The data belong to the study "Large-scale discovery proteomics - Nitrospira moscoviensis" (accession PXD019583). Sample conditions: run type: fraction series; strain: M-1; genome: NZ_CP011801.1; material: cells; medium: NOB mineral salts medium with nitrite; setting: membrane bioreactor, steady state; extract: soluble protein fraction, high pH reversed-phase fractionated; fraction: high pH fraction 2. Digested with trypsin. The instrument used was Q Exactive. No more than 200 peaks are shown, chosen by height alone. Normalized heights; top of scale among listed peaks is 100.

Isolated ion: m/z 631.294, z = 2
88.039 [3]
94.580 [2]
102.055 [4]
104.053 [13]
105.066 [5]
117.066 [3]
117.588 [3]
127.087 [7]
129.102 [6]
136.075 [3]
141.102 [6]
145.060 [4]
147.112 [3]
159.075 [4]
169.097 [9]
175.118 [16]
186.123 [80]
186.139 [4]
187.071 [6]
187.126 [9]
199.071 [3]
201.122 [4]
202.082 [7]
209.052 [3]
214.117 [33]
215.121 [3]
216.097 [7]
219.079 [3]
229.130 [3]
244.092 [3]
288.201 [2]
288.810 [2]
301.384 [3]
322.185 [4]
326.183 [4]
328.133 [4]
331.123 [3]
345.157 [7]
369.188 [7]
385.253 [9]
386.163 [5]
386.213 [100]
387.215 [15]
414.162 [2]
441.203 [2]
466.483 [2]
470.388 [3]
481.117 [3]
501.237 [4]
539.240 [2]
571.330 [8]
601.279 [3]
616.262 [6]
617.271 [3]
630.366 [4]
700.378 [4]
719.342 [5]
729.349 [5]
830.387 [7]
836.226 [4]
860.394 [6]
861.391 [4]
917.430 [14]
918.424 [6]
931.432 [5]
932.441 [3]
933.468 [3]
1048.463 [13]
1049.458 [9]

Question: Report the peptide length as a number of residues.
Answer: Residues: 12.

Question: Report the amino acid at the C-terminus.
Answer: Arginine, i.e. R.

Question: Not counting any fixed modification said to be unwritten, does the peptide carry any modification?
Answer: No, none.

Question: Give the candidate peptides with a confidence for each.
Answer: NVMSTLDDPGGR
Posterior probability: 99%

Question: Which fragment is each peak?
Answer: 386.213 y4 | 186.123 a2 | 214.117 b2 | 175.118 y1 | 387.215 y4 13C | 917.430 y9 | 104.053 immonium M | 1048.463 y10 | 1049.458 y10 13C | 187.126 a2 13C | 830.387 y8 | 345.157 b3 | 369.188 y4-NH3 | 616.262 y6 | 729.349 y7 | 501.237 y5 | 328.133 b3-NH3 | 219.079 MS internal | 215.121 b2 13C | 88.039 immonium D | 617.271 y6 13C

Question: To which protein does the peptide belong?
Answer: Pseudouridine synthase (rluB, A0A0K2G9Z3), residues 73 to 84.

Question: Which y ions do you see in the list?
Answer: y1, y4, y5, y6, y7, y8, y9 and y10.